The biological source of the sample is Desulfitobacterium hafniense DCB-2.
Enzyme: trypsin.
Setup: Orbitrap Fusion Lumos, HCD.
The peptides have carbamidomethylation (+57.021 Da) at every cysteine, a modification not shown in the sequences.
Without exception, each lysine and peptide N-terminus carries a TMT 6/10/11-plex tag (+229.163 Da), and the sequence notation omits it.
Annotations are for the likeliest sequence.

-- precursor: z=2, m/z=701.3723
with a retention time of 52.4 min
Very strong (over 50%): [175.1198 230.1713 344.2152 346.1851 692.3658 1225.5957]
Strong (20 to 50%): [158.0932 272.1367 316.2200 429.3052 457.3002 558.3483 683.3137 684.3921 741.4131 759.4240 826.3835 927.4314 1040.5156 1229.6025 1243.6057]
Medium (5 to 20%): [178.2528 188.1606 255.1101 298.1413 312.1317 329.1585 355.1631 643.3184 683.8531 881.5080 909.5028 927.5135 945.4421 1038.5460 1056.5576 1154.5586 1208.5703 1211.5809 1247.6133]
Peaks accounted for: nothing assigned
Best candidate: none found
Observed mass: 1400.730 Da